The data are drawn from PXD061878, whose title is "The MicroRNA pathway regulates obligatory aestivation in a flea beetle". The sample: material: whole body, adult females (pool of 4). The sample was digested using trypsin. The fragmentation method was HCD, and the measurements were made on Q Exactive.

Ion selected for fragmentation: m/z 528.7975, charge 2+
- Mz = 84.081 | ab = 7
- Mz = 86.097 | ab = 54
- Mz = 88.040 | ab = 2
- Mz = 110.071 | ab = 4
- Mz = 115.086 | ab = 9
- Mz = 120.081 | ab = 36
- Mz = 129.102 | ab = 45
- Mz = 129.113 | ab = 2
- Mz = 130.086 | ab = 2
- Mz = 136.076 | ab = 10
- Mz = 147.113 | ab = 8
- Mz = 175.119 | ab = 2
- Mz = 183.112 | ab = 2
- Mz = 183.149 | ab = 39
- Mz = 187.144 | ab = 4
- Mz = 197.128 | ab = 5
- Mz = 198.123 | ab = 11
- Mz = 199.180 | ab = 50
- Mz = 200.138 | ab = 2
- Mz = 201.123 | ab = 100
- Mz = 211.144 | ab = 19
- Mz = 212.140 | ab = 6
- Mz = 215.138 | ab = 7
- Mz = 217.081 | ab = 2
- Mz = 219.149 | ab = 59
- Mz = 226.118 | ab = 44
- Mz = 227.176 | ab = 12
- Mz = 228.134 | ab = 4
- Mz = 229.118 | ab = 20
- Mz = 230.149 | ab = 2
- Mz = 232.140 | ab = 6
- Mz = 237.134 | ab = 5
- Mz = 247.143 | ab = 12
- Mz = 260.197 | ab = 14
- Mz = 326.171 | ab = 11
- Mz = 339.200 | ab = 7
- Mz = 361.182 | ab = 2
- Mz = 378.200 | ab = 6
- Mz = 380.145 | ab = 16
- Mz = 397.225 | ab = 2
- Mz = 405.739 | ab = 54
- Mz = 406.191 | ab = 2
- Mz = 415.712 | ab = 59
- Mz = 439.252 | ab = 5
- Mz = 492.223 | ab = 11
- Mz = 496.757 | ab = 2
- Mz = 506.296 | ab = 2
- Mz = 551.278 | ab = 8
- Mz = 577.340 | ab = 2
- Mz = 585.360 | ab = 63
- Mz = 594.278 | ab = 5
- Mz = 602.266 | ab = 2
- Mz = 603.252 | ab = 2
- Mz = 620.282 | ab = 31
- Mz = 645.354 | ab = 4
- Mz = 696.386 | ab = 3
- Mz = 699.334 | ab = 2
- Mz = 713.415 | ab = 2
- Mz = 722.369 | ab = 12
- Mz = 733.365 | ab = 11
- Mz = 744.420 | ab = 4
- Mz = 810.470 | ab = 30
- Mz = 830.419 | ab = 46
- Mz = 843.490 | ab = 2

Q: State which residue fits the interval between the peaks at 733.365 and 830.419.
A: For a gap of 97.054, the match is proline (P), with residue mass 97.053.

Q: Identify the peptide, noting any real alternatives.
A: IIPIQMEGR
Estimated confidence: 0.99
Next best: none

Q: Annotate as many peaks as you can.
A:
Imm-L/I: 86.097
Imm-R: 129.113
y1: 175.119
a2: 199.180
b2: 227.176
y2: 232.140
internal PIQ: 339.200
y3: 361.182
y7 2+: 415.712
y4: 492.223
y5-H2O: 602.266
y5-NH3: 603.252
y5: 620.282
y6: 733.365
y7: 830.419